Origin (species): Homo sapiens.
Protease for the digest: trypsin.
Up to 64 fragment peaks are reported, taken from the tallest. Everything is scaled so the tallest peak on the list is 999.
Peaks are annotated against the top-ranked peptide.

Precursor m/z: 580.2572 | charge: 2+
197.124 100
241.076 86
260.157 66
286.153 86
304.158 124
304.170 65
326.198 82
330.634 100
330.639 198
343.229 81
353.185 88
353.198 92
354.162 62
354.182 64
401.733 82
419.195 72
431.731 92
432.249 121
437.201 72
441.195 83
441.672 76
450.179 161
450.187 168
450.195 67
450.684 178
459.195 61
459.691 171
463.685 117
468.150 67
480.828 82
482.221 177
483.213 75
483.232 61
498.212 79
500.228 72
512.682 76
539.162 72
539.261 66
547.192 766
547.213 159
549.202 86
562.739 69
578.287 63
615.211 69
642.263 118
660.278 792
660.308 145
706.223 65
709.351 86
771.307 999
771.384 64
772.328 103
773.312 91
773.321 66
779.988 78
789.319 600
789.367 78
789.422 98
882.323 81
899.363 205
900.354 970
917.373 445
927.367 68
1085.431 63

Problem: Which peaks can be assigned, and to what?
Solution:
771.31 y5-H2O
900.35 y6-NH3
660.28 y4
547.19 y3
789.32 y5
917.37 y6
899.36 y6-H2O
330.64 y4++
450.68 y6-NH3++
482.22 b4-H2O
450.19 y6-H2O++
304.16 y2
642.26 y4-H2O
353.19 b3-H2O
286.15 y2-H2O
483.21 b4-NH3
500.23 b4
354.16 b3-NH3
459.20 y6++

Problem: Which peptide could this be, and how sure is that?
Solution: {"ELQELY(ph)ER": 0.99}

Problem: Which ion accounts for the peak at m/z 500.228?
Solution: The peak at m/z 500.228 is assigned to b4, which represents the first 4 residues (ELQE), charge 1+.

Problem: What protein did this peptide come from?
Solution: Serine/threonine-protein kinase WNK3 (WNK3, Q9BYP7), residues 1558 to 1565.

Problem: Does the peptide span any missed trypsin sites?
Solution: It has none.